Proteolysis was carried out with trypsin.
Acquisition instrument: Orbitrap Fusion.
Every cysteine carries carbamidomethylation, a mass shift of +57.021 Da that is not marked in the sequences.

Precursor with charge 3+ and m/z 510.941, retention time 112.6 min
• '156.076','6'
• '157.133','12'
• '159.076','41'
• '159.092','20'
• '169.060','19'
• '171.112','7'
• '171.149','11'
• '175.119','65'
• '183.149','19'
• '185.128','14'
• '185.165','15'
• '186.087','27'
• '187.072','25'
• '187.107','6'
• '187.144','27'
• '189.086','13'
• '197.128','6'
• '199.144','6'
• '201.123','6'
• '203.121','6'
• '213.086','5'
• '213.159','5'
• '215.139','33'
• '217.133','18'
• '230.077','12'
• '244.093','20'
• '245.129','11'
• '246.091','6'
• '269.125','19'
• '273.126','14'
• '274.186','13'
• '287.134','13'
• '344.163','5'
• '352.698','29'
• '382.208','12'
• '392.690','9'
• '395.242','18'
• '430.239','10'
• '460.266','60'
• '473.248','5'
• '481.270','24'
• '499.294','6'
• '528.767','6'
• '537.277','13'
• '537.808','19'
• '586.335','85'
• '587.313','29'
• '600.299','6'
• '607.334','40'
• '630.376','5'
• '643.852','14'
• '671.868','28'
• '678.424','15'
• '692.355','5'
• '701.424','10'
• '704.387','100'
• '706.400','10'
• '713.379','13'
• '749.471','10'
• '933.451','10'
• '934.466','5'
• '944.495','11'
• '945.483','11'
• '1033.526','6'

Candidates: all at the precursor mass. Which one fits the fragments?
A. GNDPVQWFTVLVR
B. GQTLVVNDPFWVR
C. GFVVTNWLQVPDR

Selected: B, GQTLVVNDPFWVR.

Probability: 99%
Annotated peaks:
immonium W	159.09
b(2)-17	169.06
y(1)	175.12
b(2)	186.09
b(3)-18	269.13
y(2)	274.19
b(3)	287.13
y(5)^2+	352.70
b(4)-18	382.21
y(3)	460.27
y(4)	607.33
y(5)	704.39
y(7)	933.45